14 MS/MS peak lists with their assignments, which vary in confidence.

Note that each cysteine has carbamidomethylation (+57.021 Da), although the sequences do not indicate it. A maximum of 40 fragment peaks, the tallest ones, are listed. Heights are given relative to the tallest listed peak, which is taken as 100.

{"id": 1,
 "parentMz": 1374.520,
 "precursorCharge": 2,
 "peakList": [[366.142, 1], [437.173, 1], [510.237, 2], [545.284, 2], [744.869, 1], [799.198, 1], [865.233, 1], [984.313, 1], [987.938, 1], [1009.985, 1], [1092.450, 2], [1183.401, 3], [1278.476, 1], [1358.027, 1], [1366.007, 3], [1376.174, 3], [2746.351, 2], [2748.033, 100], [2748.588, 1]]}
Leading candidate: MDACCCSVGAAWGTEECEECPLR (uncertain)
Matched peaks: 2748.03 = prec; 1183.40 = b11; 1366.01 = prec-NH3^2+; 1092.45 = y8; 545.28 = y4; 984.31 = b8

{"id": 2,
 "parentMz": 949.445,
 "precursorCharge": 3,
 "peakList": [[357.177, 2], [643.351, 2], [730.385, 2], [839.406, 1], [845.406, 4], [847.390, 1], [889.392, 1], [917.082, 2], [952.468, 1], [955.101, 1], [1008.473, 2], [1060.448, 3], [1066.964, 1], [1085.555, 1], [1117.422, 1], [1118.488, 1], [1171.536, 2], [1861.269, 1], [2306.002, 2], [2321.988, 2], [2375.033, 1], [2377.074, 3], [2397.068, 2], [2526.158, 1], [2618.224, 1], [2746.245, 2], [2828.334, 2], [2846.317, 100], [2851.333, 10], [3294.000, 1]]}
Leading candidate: VEQIAAIAQELNELDYYDSPSVNAR and a calcium ion in place of two protons (+37.947 Da), position not fixed by the fragments (uncertain)
Matched peaks: 2846.32 = prec; 845.41 = y8; 2377.07 = y21; 1171.54 = y10; 2306.00 = y20; 730.39 = y7; 357.18 = b3; 1008.47 = y9; 643.35 = y6; 2618.22 = y23

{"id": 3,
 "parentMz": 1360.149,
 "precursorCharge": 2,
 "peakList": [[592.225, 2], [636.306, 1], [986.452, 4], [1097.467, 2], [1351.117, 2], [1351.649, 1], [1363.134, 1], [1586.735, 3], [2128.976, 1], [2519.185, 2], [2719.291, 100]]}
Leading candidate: ISN[Deamidated]GGLEEGQPVDLVLSCVDNFEAR (uncertain)
Matched peaks: 2719.29 = prec; 986.45 = b10; 1351.12 = prec-H2O^2+; 2519.19 = y23; 1097.47 = y9; 636.31 = y5; 1351.65 = prec-NH3^2+

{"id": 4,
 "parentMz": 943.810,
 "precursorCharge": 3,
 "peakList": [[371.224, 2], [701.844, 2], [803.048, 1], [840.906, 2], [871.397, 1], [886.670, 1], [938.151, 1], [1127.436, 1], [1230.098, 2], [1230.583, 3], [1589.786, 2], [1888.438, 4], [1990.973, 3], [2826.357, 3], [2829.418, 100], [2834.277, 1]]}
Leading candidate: KIEPELEGSSAVTSHDSSTN[Ammonia-loss]GLISFIK (outside chance)
Matched peaks: 2829.42 = prec; 1990.97 = y20; 1589.79 = y15; 1230.10 = y24^2+; 371.22 = b3; 840.91 = b16^2+

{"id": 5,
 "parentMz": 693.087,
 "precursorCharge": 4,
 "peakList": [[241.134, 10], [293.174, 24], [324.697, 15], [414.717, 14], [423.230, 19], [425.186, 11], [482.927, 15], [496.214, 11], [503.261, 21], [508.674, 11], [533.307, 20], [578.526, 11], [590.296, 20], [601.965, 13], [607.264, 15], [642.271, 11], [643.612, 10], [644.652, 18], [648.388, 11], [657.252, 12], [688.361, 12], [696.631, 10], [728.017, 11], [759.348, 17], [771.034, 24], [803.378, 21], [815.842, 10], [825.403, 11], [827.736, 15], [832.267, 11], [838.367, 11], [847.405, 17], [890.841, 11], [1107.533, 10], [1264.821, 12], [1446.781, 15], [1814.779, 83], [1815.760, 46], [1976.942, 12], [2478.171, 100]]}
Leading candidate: unknown

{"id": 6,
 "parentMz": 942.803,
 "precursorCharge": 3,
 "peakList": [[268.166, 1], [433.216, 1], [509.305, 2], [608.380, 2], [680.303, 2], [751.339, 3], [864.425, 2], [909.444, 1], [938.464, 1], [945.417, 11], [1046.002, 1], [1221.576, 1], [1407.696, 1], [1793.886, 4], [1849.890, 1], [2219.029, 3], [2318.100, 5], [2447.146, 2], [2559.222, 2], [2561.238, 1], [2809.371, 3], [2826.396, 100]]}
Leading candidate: PAVLQVECHPYLAQNELIAHCHAR (probable)
Backbone bonds with an ion: 8 of 23
Order taken from the database: P1-V3, L4-Q5, E7-L12, A13-E16, H20-R24
Matched peaks: 2826.40 = prec; 2318.10 = y19; 2219.03 = y18; 751.34 = y6; 2559.22 = y21; 680.30 = y5; 608.38 = b6; 864.43 = y7; 509.31 = b5; 268.17 = b3; 1849.89 = b16; 1407.70 = b12

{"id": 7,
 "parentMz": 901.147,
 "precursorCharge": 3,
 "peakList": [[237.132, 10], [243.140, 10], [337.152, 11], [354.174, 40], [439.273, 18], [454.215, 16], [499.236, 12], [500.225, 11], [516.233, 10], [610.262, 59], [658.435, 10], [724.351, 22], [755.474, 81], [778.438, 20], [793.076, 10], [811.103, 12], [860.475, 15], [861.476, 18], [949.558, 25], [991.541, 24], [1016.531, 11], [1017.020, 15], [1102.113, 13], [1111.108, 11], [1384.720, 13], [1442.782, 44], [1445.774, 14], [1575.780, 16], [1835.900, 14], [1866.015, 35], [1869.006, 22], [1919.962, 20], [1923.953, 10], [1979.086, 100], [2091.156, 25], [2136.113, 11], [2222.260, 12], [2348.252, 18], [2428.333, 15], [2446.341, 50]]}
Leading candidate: CLPQQ[Ammonia-loss]IIFYIGHGELGHPAILVSR (uncertain)
Matched peaks: 1979.09 = y18; 755.47 = y7; 610.26 = b5; 1442.78 = y14; 1866.02 = y17; 949.56 = y9; 778.44 = y15^2+; 2428.33 = y22; 1102.11 = y20^2+; 499.24 = b4; 337.15 = internal PQQ[Ammonia-loss]; 658.44 = y6

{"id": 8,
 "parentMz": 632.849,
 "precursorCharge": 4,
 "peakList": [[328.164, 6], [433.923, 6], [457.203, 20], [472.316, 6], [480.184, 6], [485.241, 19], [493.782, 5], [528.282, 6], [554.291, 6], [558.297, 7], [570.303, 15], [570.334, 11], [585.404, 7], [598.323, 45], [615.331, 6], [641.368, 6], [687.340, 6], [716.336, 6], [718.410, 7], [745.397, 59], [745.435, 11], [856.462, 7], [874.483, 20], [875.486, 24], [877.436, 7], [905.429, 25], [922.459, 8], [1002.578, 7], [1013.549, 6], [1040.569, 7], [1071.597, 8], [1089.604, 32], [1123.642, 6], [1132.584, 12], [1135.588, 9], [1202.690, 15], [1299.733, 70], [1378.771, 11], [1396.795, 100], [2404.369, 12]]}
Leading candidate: M[Oxidation]LLE[Dehydrated]LFCKVPPLSKECLIALR (probable)
Backbone bonds with an ion: 13 of 20
Order taken from the database: M1-E4, K8-V9, I18-R21
Matched peaks: 1396.80 = y12; 1299.73 = y11; 745.40 = b6; 598.32 = b5; 1089.60 = y9; 905.43 = b7; 874.48 = y7; 485.24 = b4; 1202.69 = y10; 1132.58 = b9; 1378.77 = y12-H2O; 570.33 = a5; 745.44 = y6; 1071.60 = y9-H2O; 1002.58 = y8; 585.40 = y5; 856.46 = y7-H2O; 433.92 = y11^3+; 641.37 = y11-H2O^2+; 615.33 = b10^2+; 472.32 = y4

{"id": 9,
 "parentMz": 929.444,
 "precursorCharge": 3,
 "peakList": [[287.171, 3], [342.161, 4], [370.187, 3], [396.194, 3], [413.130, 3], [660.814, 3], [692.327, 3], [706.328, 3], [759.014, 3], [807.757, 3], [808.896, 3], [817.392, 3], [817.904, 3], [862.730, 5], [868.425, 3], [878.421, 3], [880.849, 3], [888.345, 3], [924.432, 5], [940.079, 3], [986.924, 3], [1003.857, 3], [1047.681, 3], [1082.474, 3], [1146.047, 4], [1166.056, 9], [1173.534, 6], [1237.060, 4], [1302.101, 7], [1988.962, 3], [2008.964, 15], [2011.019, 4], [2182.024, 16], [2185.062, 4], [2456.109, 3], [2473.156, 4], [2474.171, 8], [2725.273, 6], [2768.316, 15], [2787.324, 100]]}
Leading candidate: ALEGSFSSPNYPKPHPELAYCVWH (uncertain)
Matched peaks: 2182.02 = y18; 2474.17 = y21 iso1; 1173.53 = b21^2+; 1237.06 = y21^2+; 342.16 = y2; 2473.16 = y21; 692.33 = b7; 2456.11 = y21-NH3; 817.39 = y13^2+; 808.90 = y13-NH3^2+

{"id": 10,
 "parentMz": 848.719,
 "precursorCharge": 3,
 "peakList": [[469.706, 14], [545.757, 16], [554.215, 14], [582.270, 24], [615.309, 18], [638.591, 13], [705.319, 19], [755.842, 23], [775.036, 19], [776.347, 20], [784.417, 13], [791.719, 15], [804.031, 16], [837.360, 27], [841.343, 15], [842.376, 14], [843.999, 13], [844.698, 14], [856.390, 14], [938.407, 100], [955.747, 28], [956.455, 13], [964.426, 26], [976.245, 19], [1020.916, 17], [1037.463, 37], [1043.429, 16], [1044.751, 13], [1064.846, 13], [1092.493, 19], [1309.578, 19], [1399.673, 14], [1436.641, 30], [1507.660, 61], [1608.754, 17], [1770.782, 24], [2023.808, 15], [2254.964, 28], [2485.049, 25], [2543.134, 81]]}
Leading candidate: PMPHLAADMQASGEAVYCDDIPR (probable)
Backbone bonds with an ion: 8 of 22
Order taken from the database: P1-D8, S12-E14, Y17-C18, D19-R23
Matched peaks: 938.41 = y7; 1507.66 = b15; 1037.46 = y8; 1436.64 = b14; 2254.96 = b21-H2O; 964.43 = b9; 582.27 = b11^2+; 1092.49 = b10; 615.31 = y5; 545.76 = y9-H2O^2+; 856.39 = y15^2+; 469.71 = y7^2+

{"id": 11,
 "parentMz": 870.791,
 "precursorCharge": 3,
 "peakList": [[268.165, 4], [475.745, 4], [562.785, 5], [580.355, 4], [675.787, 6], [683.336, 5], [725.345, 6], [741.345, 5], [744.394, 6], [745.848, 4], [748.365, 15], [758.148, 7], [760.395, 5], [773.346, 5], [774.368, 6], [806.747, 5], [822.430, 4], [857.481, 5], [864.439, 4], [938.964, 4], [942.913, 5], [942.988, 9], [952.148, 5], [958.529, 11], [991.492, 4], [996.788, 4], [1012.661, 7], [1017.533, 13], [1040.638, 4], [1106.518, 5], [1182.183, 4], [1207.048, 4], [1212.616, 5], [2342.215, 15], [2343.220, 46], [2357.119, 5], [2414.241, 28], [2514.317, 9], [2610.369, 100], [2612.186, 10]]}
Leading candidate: PVAPTLFLEFHGSQQTLAEQLQR (favoured)
Matched peaks: 2610.37 = prec; 2343.22 = y20; 2414.24 = y21; 958.53 = y8; 942.99 = y16^2+; 744.39 = y6; 857.48 = y7; 268.17 = b3

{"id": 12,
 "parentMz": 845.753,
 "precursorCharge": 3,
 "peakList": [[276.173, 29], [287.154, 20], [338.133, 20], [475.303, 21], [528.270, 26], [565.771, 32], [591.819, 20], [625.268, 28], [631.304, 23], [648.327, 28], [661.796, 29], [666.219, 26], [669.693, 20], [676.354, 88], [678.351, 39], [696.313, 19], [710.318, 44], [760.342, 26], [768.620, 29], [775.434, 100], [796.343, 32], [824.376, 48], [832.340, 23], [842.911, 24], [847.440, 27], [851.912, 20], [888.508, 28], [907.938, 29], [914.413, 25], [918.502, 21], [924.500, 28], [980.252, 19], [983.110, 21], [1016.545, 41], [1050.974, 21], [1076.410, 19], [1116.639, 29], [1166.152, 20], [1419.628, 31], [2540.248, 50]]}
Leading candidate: AVCGFHLGYLDGEVELVN[Deamidated]SVVTR (uncertain)
Matched peaks: 775.43 = y7; 676.35 = y6; 824.38 = b15^2+; 710.32 = b13^2+; 1419.63 = b13; 1116.64 = y10; 888.51 = y8; 847.44 = y15^2+

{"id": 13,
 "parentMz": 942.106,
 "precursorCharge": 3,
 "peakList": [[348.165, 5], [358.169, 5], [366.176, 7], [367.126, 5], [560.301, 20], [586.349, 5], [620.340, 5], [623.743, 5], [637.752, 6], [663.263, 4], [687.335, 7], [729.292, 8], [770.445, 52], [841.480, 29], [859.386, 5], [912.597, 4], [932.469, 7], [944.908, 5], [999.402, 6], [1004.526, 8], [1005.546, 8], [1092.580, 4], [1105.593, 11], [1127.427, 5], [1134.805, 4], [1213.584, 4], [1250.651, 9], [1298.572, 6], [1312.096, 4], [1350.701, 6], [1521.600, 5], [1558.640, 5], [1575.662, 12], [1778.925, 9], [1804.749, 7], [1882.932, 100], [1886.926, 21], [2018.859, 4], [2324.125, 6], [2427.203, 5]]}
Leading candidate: VEGDTCSLNEFSITGSTYAPIGEVQK + a sodium ion in place of a proton (+21.982 Da) (site open) (uncertain)
Matched peaks: 770.45 = y7; 841.48 = y8; 560.30 = y5; 1575.66 = b14; 1105.59 = y10; 1004.53 = y9; 1298.57 = y24^2+; 1350.70 = y13; 1127.43 = b10; 1558.64 = b14-NH3

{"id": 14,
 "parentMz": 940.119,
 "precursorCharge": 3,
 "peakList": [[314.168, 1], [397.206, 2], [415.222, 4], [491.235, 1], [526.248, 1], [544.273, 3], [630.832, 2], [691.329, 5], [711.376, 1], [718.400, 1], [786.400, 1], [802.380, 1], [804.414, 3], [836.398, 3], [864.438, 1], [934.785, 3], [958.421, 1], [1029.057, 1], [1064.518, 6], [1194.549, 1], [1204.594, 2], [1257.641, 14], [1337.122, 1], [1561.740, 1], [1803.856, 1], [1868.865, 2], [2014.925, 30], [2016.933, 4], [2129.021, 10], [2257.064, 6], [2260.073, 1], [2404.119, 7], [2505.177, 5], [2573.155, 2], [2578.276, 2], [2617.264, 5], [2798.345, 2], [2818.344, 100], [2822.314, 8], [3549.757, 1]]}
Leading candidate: AELTFELPDNAKQCFHEEVEQGVK (probable)
Backbone bonds with an ion: 7 of 23
Order taken from the database: A1-L3, P8-E20, Q21-G22, V23-K24
Matched peaks: 2818.34 = prec; 2014.93 = y17; 2404.12 = y20; 2257.06 = y19; 1064.52 = y18^2+; 691.33 = b6; 2505.18 = y21; 415.22 = b4; 544.27 = b5-H2O; 836.40 = y14-NH3^2+; 804.41 = b7; 397.21 = b4-H2O; 2573.16 = b22; 314.17 = b3; 1194.55 = b20^2+; 786.40 = b7-H2O

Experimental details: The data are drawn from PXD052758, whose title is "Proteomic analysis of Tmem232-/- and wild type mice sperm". Species sampled: Mus musculus. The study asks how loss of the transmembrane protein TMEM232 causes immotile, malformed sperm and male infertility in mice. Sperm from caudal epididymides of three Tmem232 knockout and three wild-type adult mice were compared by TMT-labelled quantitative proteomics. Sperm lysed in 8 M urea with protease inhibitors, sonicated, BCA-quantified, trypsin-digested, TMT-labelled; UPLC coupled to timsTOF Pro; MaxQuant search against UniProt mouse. Enzyme: trypsin. Source instrument: timsTOF Pro. Charge deconvolution was applied to those fragments whose charge was readable.